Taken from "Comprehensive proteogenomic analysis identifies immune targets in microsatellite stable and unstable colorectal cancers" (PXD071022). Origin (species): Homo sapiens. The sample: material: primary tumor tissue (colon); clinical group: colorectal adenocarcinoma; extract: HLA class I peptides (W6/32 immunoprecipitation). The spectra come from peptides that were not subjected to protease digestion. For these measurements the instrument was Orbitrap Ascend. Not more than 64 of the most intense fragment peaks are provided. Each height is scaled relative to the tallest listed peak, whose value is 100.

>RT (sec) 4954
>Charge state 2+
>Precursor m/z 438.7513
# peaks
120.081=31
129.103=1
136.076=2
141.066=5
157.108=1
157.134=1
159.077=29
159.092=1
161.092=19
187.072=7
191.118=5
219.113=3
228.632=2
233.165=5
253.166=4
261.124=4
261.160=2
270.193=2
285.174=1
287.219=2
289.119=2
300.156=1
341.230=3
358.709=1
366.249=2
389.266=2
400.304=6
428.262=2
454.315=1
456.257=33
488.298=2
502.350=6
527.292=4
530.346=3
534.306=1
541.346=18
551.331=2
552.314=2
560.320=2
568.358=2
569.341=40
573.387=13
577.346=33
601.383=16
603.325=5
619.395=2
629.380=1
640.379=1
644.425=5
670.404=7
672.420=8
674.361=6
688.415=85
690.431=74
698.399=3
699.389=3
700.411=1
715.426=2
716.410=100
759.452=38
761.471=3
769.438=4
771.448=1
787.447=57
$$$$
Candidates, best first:
1) DAIRLFAA (prob. 99%)
Formula: C40H65N11O11
Precursor mass error: +1.8 ppm
Share of listed intensity explained: 84%
Cleavages seen: 7 of 7
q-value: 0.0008
Source protein: Phosphatidylinositol-binding clathrin assembly protein (PICALM, Q13492)
Residues: 203-210
Species: Homo sapiens
Neutral mass: 875.488 Da
Stretches of unproven order: none
Peaks accounted for:
Imm-F	120.081
a2	159.077
y2	161.092
b2	187.072
int(FA-CO)	191.118
int(FA)	219.113
b4++	228.632
int(LF-CO)	233.165
int(LF)	261.160
int(IR)	270.193
b5++	285.174
b3	300.156
int(AIR)	341.230
b6++	358.709
a4	428.262
int(AIRL)	454.315
b4	456.257
int(RLFA)	488.298
int(IRLF)	530.346
a5	541.346
b5-H2O	551.331
b5-NH3	552.314
y5-NH3	560.320
b5	569.341
y5	577.346
a6	688.415
y6	690.431
b6-H2O	698.399
b6-NH3	699.389
b6	716.410
a7	759.452
y7	761.471
b7-H2O	769.438
b7	787.447